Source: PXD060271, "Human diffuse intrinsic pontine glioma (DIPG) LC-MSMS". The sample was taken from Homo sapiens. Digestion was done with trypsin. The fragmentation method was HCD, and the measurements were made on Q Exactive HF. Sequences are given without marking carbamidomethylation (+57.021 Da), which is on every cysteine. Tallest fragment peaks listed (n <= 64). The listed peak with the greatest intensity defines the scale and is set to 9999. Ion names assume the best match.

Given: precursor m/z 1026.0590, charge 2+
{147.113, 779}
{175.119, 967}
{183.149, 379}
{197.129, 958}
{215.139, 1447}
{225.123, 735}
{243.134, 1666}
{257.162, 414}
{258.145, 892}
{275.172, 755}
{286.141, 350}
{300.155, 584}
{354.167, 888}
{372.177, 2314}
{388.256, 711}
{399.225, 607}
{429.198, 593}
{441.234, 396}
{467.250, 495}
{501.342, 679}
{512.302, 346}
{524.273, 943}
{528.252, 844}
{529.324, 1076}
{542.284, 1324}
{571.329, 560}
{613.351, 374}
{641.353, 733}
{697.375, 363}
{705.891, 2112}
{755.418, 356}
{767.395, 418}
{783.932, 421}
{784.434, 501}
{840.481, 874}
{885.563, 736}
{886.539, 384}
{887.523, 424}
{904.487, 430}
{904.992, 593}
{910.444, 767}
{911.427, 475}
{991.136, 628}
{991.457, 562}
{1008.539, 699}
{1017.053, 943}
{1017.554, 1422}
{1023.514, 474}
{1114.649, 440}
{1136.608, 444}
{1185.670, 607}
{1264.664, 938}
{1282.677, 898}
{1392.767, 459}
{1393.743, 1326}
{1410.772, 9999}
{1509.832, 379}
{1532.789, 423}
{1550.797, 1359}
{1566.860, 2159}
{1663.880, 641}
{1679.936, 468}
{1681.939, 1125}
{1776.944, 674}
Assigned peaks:
147.113 → y1+ +K
275.172 → y2+ +Q
388.256 → y3+ +L
501.342 → y4+ +I
885.563 → y7+ +RLD
1410.772 → y12+
705.891 → y12++
1509.832 → y13+ +V
755.418 → y13++
1566.860 → y14+ +G
783.932 → y14++
1679.936 → y15+ +I
840.481 → y15++
904.992 → y16++ +E
243.134 → b2+ +EI
372.177 → b3+ +E
542.284 → b5+ +IG
641.353 → b6+ +V
1550.797 → b14+
1663.880 → b15+ +I
1776.944 → b16+ +L
257.162 → y2-H2O+
258.145 → y2-NH3+
1392.767 → y12-H2O+
1393.743 → y12-NH3+
697.375 → y12-NH3++
225.123 → b2-H2O+
354.167 → b3-H2O+
467.250 → b4-H2O+
524.273 → b5-H2O+
1532.789 → b14-H2O+
767.395 → b14-NH3++
215.139 → a2+
1017.053 → precursor-H2O++
1017.554 → precursor-NH3++
197.129 → int. VP
300.155 → int. EIG
399.225 → int. EIGV
784.434 → y14++ isotope
Plausible peptides:
1. EIEIGVPNAQDRLDILQK	99%
Mods: none | Monoisotopic mass: 2050.1059 Da | Precursor mass error: -1.2 ppm | Matched intensity: 74% | Cleavages seen: 10 of 17 | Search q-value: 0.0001 | From protein: ATPase family gene 2 protein homolog A (AFG2A, Q8NB90) | Protein positions: 518-535 | Species: Homo sapiens